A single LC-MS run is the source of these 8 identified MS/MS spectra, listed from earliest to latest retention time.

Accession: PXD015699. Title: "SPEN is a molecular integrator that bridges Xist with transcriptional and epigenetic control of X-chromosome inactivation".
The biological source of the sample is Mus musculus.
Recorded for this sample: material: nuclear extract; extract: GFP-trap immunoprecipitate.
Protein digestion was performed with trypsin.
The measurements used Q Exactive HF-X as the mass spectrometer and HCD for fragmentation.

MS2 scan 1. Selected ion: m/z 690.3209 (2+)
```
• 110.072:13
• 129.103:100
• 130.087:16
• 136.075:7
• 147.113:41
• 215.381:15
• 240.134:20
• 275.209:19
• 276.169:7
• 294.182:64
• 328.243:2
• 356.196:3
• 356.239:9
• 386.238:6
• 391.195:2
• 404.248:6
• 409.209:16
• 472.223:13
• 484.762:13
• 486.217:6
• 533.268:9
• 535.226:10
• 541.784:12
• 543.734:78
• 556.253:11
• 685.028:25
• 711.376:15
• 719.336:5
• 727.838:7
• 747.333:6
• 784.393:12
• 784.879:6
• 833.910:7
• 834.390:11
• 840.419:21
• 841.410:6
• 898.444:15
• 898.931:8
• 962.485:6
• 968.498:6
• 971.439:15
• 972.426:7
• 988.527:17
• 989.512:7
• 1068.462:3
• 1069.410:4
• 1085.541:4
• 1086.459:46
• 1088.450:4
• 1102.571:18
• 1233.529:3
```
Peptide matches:
#1 YPRSENSHDFK (very strong)
Molecular formula: C60H86N18O20
Precursor error: +0.5 ppm
Explained intensity: 55%
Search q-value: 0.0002
Peak labels: imm. H 110.072; y1-H2O 129.103; y1-NH3 130.087; imm. Y 136.075; y1 147.113; y2-H2O 276.169; y2 294.182; y3-H2O 391.195; y3 409.209; b8^2 486.217; b9-NH3^2 535.226; b9^2 543.734; b8 971.439; b9-H2O 1068.462; b9 1086.459; b10 1233.529

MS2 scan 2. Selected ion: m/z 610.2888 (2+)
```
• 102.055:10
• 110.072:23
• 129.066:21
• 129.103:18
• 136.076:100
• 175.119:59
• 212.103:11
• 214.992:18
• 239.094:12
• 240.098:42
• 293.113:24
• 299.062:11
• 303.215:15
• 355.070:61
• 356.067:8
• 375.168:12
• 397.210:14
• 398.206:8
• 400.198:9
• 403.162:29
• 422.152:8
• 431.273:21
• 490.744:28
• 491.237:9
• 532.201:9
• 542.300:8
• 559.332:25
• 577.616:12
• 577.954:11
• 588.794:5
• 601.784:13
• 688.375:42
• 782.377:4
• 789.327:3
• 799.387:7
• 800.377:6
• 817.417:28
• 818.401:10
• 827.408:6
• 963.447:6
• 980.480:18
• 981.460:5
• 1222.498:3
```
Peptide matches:
#1 [Gln->pyro-Glu]-QQYEEQQKR (very strong)
Molecular formula: C51H78N16O19
Precursor error: +0.1 ppm
Explained intensity: 62%
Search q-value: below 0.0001
Peak labels: imm. E 102.055; imm. Y 136.076; y1 175.119; a2 212.103; b2 240.098; YE internal 293.113; y2 303.215; a3 375.168; b3 403.162; y3 431.273; y7^2 490.744; b4 532.201; y4-NH3 542.300; y4 559.332; y5 688.375; y6 817.417; y7-NH3 963.447; y7 980.480

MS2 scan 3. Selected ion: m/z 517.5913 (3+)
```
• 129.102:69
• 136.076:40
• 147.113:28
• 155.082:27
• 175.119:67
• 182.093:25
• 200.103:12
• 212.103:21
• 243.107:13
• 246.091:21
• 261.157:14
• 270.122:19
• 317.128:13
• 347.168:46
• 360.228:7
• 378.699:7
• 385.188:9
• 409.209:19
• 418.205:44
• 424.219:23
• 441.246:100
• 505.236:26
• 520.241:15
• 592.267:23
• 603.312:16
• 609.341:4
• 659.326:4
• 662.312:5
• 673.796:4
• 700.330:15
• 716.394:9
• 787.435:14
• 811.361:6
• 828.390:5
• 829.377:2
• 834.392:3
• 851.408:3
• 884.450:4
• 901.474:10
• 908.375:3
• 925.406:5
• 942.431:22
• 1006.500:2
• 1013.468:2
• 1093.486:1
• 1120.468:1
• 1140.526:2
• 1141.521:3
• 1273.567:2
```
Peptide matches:
#1 KTPNPANQYQFDK (very strong)
Molecular formula: C69H103N19O22
Precursor error: -0.3 ppm
Explained intensity: 43%
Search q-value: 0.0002
Peak labels: y1-H2O 129.102; imm. Y 136.076; y1 147.113; y3 409.209; b4-NH3 424.219; b4 441.246; y4-NH3 520.241; b6 609.341; y5 700.330; y6-NH3 811.361; y6 828.390; y7-NH3 925.406; y7 942.431; y8 1013.468; y9-NH3 1093.486

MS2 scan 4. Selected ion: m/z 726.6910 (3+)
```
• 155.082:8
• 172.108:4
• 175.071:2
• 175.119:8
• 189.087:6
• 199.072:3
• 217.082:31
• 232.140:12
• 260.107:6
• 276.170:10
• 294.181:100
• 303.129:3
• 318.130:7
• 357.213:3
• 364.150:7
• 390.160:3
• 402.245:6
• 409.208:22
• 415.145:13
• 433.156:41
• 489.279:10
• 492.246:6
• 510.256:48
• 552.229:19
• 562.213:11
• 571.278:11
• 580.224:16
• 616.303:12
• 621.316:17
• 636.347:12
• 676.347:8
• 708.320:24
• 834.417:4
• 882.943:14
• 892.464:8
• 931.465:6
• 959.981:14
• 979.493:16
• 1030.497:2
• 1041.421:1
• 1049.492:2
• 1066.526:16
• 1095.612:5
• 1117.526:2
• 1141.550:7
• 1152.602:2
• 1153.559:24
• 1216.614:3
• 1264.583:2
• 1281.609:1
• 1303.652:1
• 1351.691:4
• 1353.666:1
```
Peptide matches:
#1 MQGPPSQTPLPGPHHPDQTR (strong)
Molecular formula: C93H144N30O29S
Precursor error: +3.5 ppm
Explained intensity: 23%
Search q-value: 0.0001
Peak labels: y1 175.119; b2 260.107; y2 276.170; y10^2 571.278; y5 616.303; y17^3 621.316; y12^2 676.347; b7-H2O 708.320; y15^2 834.417; y16^2 882.943; y17^2 931.465; y18^2 959.981; b11-NH3 1117.526; y10 1141.550; y12 1351.691

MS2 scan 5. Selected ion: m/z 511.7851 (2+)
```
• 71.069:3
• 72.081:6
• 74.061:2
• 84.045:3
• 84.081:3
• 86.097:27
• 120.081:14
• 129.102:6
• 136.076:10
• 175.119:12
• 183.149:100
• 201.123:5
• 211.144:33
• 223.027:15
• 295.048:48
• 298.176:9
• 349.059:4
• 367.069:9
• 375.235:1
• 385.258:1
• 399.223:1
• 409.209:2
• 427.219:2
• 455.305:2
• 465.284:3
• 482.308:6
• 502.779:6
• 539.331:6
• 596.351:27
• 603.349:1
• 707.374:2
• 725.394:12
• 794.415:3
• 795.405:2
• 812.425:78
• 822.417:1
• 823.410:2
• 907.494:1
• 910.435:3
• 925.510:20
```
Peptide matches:
#1 SLPELAQHK (strong)
Molecular formula: C45H75N13O14
Precursor error: +0.0 ppm
Explained intensity: 21%
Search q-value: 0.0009
Peak labels: imm. E-H2O 84.045; imm. K-NH3 84.081; imm. L/I 86.097; y1-H2O 129.102; b2 201.123; b3 298.176; a4 399.223; b4-H2O 409.209; b4 427.219; parent-H2O^2 502.779; y5 596.351; y6 725.394

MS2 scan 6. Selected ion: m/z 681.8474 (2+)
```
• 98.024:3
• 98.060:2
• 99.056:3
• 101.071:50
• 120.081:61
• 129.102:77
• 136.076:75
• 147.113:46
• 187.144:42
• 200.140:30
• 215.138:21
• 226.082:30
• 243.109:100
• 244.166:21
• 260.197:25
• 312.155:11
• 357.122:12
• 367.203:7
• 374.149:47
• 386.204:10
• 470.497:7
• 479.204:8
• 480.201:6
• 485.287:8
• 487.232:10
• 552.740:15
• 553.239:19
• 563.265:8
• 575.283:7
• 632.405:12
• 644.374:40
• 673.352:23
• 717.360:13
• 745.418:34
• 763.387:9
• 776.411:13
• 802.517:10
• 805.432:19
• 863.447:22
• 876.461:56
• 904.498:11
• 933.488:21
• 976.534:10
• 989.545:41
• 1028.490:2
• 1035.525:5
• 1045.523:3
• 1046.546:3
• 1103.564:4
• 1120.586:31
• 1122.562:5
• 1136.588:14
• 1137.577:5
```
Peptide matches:
#1 NQMLMTPTLASR (strong)
Molecular formula: C56H99N17O18S2
Precursor error: +0.5 ppm
Explained intensity: 39%
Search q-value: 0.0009
Peak labels: imm. Q 101.071; b2-NH3 226.082; b2 243.109; b3-NH3 357.122; b3 374.149; b4 487.232; y6 644.374; y7 745.418; y8 876.461; y9 989.545; y10-NH3 1103.564; y10 1120.586

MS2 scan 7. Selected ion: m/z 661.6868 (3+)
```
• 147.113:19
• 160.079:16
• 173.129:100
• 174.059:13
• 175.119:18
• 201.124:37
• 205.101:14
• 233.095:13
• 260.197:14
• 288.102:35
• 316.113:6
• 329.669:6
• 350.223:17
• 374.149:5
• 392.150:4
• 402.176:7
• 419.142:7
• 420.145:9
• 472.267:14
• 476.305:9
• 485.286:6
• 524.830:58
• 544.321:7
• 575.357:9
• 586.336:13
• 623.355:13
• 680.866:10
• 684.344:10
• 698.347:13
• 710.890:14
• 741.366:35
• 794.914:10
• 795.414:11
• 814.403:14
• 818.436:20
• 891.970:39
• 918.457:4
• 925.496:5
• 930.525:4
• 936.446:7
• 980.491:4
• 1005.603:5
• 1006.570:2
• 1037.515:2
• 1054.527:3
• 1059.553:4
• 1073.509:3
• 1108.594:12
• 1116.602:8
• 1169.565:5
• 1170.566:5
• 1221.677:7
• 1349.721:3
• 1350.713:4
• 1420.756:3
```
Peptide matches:
#1 TVFSQAQLCALKDRFQK (very strong)
Molecular formula: C88H143N25O25S
Precursor error: -1.1 ppm
Explained intensity: 34%
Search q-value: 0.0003
Peak labels: y1 147.113; a2 173.129; b2 201.124; y12^2 710.890; y14^2 818.436; y15^2 891.970; y9 1108.594; y10 1221.677

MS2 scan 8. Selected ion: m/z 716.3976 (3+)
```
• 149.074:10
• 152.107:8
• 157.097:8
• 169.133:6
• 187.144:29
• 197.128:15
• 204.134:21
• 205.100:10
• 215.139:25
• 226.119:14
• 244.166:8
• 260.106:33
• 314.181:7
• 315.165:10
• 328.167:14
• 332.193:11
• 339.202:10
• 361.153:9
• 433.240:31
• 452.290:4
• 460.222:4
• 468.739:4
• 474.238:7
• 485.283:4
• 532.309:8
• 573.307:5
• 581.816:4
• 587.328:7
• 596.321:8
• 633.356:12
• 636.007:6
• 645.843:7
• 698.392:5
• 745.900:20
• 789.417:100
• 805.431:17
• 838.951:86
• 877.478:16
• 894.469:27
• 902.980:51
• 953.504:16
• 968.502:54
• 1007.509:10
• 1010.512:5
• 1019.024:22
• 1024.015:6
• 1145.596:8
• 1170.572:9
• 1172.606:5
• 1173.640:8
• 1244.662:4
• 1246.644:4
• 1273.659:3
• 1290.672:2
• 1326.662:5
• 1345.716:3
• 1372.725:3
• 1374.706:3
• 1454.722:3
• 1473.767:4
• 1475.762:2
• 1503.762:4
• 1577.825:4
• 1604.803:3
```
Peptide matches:
#1 LKPQLLQGVYAMGFNRPSK (strong)
Molecular formula: C98H159N27O25S
Precursor error: -0.5 ppm
Explained intensity: 9%
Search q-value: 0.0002
Peak labels: y3-H2O^2 157.097; y8-NH3^2 460.222; y8^2 468.739; y17^3 636.007; y7 805.431; y17^2 953.504; y9 1007.509; y10 1170.572; y12 1326.662; y13 1454.722